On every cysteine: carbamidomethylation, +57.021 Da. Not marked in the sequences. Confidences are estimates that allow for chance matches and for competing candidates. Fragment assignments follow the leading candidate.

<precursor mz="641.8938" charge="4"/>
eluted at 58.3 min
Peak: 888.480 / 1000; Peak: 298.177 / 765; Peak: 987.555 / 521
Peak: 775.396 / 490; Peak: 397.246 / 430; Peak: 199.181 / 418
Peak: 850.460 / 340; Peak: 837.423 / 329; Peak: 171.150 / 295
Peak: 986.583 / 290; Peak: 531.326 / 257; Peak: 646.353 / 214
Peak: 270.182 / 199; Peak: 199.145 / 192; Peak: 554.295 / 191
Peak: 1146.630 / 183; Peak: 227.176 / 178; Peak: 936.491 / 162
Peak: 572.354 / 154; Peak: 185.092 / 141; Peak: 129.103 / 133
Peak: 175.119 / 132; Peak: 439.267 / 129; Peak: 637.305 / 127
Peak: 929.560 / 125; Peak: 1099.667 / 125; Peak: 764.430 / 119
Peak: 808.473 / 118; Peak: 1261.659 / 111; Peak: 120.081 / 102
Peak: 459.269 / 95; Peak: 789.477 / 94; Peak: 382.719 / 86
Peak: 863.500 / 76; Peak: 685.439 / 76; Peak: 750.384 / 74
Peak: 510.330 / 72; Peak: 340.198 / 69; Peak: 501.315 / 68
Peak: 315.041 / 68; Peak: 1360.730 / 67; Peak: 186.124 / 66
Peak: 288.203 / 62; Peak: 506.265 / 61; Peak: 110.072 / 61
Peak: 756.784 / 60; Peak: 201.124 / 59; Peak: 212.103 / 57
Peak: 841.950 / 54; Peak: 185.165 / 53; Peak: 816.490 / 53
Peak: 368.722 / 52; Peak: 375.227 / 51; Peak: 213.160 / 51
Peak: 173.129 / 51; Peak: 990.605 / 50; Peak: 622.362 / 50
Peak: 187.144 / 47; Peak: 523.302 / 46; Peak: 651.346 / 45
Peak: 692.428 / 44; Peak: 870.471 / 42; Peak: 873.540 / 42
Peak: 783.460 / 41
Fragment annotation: 175.119 (y1 +R) | 459.269 (y4 +NAV) | 572.354 (y5 +L) | 685.439 (y6 +L) | 929.560 (y8 +PF) | 986.583 (y9 +G) | 1099.667 (y10 +L) | 692.428 (y13(2+) +VGK) | 816.490 (y15(2+) +FT) | 789.477 (y22(3+)) | 199.145 (b2 +VV) | 171.150 (a2) | 110.072 (H immonium) | 120.081 (F immonium)
Assignment: VVVTGHKVLFTVGKLGPFLLNAVR [0.90]
Modified residues: none | Chemical formula: C122H202N32O28 | Theoretical neutral mass: 2563.5366 Da | Cleavages seen: 10 of 23 | Protein match: TRPM8 channel-associated factor 1 (TCAF1, Q9Y4C2) | Residues: 268-291 | Measured neutral mass: 2563.546 Da | Residues the ladder does not order: V3-L9, F10-T11, V12-K14, P17-F18, N21-V23

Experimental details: Sample: Homo sapiens. Digestion: trypsin. Ions fragmented via HCD.